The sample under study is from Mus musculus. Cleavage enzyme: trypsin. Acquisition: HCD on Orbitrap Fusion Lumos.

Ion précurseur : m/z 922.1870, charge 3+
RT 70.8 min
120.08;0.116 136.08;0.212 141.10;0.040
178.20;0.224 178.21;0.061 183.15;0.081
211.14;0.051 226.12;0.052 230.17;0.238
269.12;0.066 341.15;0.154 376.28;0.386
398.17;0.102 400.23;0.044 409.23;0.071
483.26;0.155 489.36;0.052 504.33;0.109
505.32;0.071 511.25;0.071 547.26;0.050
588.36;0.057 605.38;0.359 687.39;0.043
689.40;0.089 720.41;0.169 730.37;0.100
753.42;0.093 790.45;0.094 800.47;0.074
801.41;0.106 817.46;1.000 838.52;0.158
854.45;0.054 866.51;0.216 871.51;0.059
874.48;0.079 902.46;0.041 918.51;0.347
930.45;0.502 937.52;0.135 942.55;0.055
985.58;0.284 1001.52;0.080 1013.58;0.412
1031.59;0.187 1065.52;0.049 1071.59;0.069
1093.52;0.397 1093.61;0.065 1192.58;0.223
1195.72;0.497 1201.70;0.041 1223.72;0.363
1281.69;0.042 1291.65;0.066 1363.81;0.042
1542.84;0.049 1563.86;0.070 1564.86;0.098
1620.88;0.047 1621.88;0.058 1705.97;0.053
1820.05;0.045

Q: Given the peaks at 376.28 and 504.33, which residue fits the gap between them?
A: For a gap of 128.05, the match is glutamine (Q), with residue mass 128.06.

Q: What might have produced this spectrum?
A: ERPISLGIFPLPAGDGLLTPDTQK(tmt) (confidence 99%)

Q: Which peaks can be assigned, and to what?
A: 376.28 -> y(1) | 504.33 -> y(2) | 605.38 -> y(3) | 720.41 -> y(4) | 817.46 -> y(5) | 409.23 -> y(5)^2 | 918.51 -> y(6) | 1031.59 -> y(7) | 1201.70 -> y(9) | 753.42 -> b(7) | 866.51 -> b(8) | 1013.58 -> b(9) | 1223.72 -> b(11) | 1563.86 -> b(15) | 1620.88 -> b(16) | 588.36 -> y(3)-NH3 | 400.23 -> y(5)-H2O^2 | 269.12 -> b(2)-NH3 | 1093.61 -> b(10)-NH3 | 1071.59 -> b(21)-H2O^2 | 838.52 -> a(8) | 985.58 -> a(9) | 1195.72 -> a(11) | 183.15 -> internal-PI-CO | 211.14 -> internal-PI | 226.12 -> internal-PAG | 341.15 -> internal-PAGD | 398.17 -> internal-PAGDG | 511.25 -> internal-PAGDGL | 120.08 -> imm(F) | 230.17 -> intact tag | 1564.86 -> b(15) M+1 | 1621.88 -> b(16) M+1

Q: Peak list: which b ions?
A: b7, b8, b9, b11, b15 and b16.